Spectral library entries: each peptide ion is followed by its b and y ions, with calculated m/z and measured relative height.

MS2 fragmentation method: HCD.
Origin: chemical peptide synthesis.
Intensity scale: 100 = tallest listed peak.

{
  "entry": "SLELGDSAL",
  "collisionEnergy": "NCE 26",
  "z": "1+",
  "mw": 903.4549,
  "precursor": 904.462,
  "peak_list": [[132.102,1,"y1"],[201.123,33,"b2"],[203.139,4,"y2"],[290.171,5,"y3"],[330.166,100,"b3"],[405.198,4,"y4"],[443.250,38,"b4"],[462.219,18,"y5"],[500.271,23,"b5"],[575.304,70,"y6"],[615.298,40,"b6"],[702.330,42,"b7"],[704.346,26,"y7"],[773.368,52,"b8"],[817.430,1,"y8"]]
}

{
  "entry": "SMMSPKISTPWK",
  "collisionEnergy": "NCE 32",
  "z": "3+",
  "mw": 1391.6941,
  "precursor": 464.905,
  "peak_list": [[147.113,41,"y1"],[215.626,2,"y3^2+"],[219.080,46,"b2"],[333.192,14,"y2"],[350.120,13,"b3"],[366.208,3,"y6^2+"],[430.245,81,"y3"],[478.782,100,"y8^2+"],[522.298,47,"y9^2+"],[531.293,12,"y4"],[587.818,33,"y10^2+"],[618.325,37,"y5"],[653.338,10,"y11^2+"],[731.409,47,"y6"],[859.504,16,"y7"],[956.556,23,"y8"],[1043.588,8,"y9"]]
}

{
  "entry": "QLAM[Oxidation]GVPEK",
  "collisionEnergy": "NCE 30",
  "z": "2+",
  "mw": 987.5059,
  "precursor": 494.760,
  "peak_list": [[147.113,19,"y1"],[242.150,7,"b2"],[276.155,6,"y2"],[313.187,3,"b3"],[338.670,6,"y6^2+"],[373.208,100,"y3"],[430.731,1,"y8^2+"],[529.298,28,"y5"],[616.312,2,"b6"],[676.333,12,"y6"],[747.371,28,"y7"],[842.408,1,"b8"],[860.455,3,"y8"]]
}

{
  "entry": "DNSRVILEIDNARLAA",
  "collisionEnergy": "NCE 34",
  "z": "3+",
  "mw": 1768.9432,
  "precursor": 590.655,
  "peak_list": [[161.092,13,"y2"],[230.077,12,"b2"],[237.109,3,"b4^2+"],[274.176,2,"y3"],[286.643,6,"b5^2+"],[308.182,1,"y6^2+"],[317.109,1,"b3"],[343.185,9,"b6^2+"],[365.696,1,"y7^2+"],[399.727,8,"b7^2+"],[422.238,3,"y8^2+"],[430.277,16,"y4"],[464.248,7,"b8^2+"],[473.210,15,"b4"],[501.314,28,"y5"],[520.790,1,"b9^2+"],[572.279,40,"b5"],[615.357,61,"y6"],[670.844,1,"b12^2+"],[685.363,64,"b6"],[727.428,2,"y13^2+"],[730.384,100,"y7"],[748.894,18,"b13^2+"],[770.944,6,"y14^2+"],[798.447,38,"b7"],[805.436,8,"b14^2+"],[827.965,2,"y15^2+"],[840.955,8,"b15^2+"],[843.468,31,"y8"],[927.489,65,"b8"],[972.511,15,"y9"],[1040.573,3,"b9"],[1085.595,4,"y10"],[1155.600,2,"b10"]]
}

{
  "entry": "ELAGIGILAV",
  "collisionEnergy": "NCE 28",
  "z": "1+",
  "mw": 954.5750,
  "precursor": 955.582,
  "peak_list": [[189.123,3,"y2"],[243.134,7,"b2"],[302.207,8,"y3"],[314.171,6,"b3"],[371.193,38,"b4"],[472.313,5,"y5"],[484.277,41,"b5"],[541.298,92,"b6"],[585.397,4,"y6"],[642.419,6,"y7"],[654.382,100,"b7"],[713.456,4,"y8"],[767.466,35,"b8"],[838.503,19,"b9"]]
}

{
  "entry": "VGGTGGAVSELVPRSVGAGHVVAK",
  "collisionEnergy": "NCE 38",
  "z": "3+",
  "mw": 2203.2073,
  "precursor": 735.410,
  "peak_list": [[147.113,39,"y1"],[157.097,72,"b2"],[214.119,54,"b3"],[218.150,56,"y2"],[315.166,19,"b4"],[317.218,82,"y3"],[372.188,6,"b5"],[416.287,38,"y4"],[500.246,11,"b7"],[553.346,7,"y5"],[589.344,32,"y12^2+"],[610.367,6,"y6"],[638.878,22,"y13^2+"],[759.941,17,"y15^2+"],[762.412,24,"b17^2+"],[803.457,100,"y16^2+"],[852.991,42,"y17^2+"],[888.510,14,"y18^2+"],[894.971,6,"b20^2+"],[917.021,28,"y19^2+"],[944.505,6,"b21^2+"],[945.531,51,"y20^2+"],[1024.566,9,"y22^2+"],[1053.077,22,"y23^2+"],[1177.680,44,"y12"],[1276.748,7,"y13"],[1280.696,9,"b14"],[1605.907,10,"y16"]]
}

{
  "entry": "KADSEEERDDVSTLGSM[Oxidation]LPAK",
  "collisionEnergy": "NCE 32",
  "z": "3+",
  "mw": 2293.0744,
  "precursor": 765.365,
  "peak_list": [[147.113,33,"y1"],[200.139,16,"b2"],[218.150,13,"y2"],[315.166,11,"b3"],[315.203,100,"y3"],[428.287,11,"y4"],[531.241,8,"b5"],[575.322,5,"y5"],[588.244,33,"b10^2+"],[637.778,7,"b11^2+"],[662.354,6,"y6"],[681.294,11,"b12^2+"],[719.376,36,"y7"],[731.818,19,"b13^2+"],[753.385,5,"y14^2+"],[788.360,20,"b14^2+"],[817.906,6,"y15^2+"],[832.460,10,"y8"],[860.387,9,"b16^2+"],[933.507,7,"y9"],[933.905,13,"b17^2+"],[990.447,17,"b18^2+"],[990.465,17,"y18^2+"],[1020.539,12,"y10"],[1047.978,22,"y19^2+"],[1074.492,6,"b20^2+"],[1083.497,25,"y20^2+"],[1119.608,10,"y11"],[1175.481,6,"b10"],[1361.582,6,"b12"]]
}